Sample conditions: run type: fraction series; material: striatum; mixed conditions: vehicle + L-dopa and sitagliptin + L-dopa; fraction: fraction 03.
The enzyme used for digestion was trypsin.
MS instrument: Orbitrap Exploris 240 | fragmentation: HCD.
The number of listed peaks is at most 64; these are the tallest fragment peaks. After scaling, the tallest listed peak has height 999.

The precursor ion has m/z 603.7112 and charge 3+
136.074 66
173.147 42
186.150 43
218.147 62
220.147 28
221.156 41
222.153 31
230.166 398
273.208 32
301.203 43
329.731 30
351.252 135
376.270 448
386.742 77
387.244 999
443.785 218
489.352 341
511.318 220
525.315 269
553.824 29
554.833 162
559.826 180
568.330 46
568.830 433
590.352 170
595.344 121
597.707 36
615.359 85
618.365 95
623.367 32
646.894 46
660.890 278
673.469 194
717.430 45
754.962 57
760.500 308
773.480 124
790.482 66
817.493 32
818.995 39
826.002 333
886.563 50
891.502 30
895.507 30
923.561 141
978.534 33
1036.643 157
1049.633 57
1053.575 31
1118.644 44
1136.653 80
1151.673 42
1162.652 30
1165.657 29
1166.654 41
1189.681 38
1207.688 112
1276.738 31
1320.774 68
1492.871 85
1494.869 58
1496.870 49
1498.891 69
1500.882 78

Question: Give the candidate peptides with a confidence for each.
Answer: [TMT6plex]-AK[TMT6plex]DLYSALIK[TMT6plex], 99%

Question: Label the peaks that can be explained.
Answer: 136.074 imm(Y) | 230.166 intact tag | 273.208 a1 | 301.203 b1 | 329.731 b2(2+) | 376.270 y1 | 387.244 b3(2+) | 443.785 b4(2+) | 489.352 y2 | 525.315 b5(2+) | 559.826 b6-H2O(2+) | 568.830 b6(2+) | 595.344 b7-H2O(2+) | 597.707 parent-H2O(3+) | 660.890 b8(2+) | 673.469 y4 | 717.430 b9(2+) | 754.962 y9(2+) | 760.500 y5 | 773.480 b3 | 886.563 b4 | 923.561 y6 | 1036.643 y7 | 1118.644 b6-H2O | 1136.653 b6 | 1151.673 y8 | 1189.681 b7-H2O | 1207.688 b7 | 1320.774 b8

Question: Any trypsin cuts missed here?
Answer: 1, on the C-terminal side of K2.

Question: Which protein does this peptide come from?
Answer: CAAX prenyl protease 1 homolog (Zmpste24, Q80W54), residues 428 to 437.

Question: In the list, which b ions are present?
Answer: b1, b2, b3, b4, b5, b6, b7, b8 and b9.